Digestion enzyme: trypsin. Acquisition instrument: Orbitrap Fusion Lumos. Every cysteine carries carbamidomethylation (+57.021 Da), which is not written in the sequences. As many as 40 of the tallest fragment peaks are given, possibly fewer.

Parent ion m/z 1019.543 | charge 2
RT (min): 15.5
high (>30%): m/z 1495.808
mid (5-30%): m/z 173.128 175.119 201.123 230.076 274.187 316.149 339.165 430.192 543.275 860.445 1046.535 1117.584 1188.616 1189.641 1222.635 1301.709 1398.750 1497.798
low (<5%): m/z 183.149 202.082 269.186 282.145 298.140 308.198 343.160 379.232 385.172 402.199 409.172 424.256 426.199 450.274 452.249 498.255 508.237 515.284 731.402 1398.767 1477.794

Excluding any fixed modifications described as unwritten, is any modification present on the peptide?
No.

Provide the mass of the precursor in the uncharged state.
In daltons, 2037.071, from (m/z − 1.00728) × 2.

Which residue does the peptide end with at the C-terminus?
That is arginine (R).

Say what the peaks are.
y1 +R (175.119), y2 +V (274.187), y6 (731.402), y7 +E (860.445), y9 +SV (1046.535), y10 +A (1117.584), y11 +A (1188.616), y12 +L (1301.709), y13 +P (1398.767), y14 +P (1495.808), b2 +TV (201.123), b3 +D (316.149), b4 +N (430.192), b5 +I (543.275), y14-H2O (1477.794), b3-H2O (298.140), a2 (173.128), a4 (402.199), a5 (515.284), internal DN-CO (202.082), internal DN (230.076), internal IPP (308.198), internal DNI (343.160), internal PPLA (379.232)

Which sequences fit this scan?
TVDNIPPLAASVEQTLDVR 0.99

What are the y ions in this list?
y1, y2, y6, y7, y9, y10, y11, y12, y13 and y14.

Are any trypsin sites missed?
The peptide contains none.

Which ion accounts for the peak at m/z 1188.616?
m/z: 1188.616 | Ion: y11 | Description: the last 11 residues (AASVEQTLDVR), charge 1+

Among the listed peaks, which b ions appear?
b2, b3, b4 and b5.